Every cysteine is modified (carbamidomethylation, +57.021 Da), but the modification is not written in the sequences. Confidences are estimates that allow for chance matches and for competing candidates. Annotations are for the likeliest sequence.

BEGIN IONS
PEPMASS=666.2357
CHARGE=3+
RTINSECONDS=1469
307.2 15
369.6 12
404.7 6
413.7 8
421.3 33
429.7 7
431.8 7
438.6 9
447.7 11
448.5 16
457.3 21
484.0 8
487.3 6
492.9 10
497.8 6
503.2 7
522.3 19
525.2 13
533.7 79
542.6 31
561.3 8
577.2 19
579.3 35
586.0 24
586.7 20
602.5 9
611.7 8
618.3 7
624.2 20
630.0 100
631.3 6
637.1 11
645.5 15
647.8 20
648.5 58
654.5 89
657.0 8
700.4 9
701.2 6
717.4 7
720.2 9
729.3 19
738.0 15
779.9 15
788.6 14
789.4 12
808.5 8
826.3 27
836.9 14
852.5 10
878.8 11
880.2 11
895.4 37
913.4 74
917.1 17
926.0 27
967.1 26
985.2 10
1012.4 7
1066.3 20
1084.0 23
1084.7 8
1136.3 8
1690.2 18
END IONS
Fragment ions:
ion	m/z
y2	307.2
y3	421.3
y4	522.3
y5	579.3
y7	826.3
y7++	413.7
y8	913.4
y8++	457.3
y9	1012.4
y11++	630.0
y13++	738.0
b5	637.1
b8	985.2
b9++	542.6
b10++	586.0
b16++	926.0
y5-H2O	561.3
y7-H2O	808.5
y9-H2O++	497.8
y15-H2O++	852.5
b6-H2O	720.2
b7-H2O	880.2
b9-H2O	1066.3
b9-H2O++	533.7
b10-H2O++	577.2
b14-H2O++	779.9
b15-H2O++	836.9
b16-H2O++	917.1
Putative peptide: CDCSNTCSVSCSGTNCK, probability 99%
Elemental formula: C70H117N25O33S5 | Intensity explained: 54% | Bonds covered: 11 of 16 | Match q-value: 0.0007 | From protein: Spider silk-constituting element SpiCE-NMa2A1 (SpiCE-NMa2A1, A0A8X6UPN3) | Protein's organism: Nephila pilipes | Measured neutral mass: 1995.685 Da

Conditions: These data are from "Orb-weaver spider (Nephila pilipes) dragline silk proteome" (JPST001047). The sample under study is from Nephila pilipes. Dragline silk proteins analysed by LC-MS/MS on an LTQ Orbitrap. Recorded for this sample: material: dragline silk. The peptides result from digestion with trypsin. Spectrometer: LTQ Orbitrap. Fragments were measured at unit resolution, so match them within 0.5 m/z.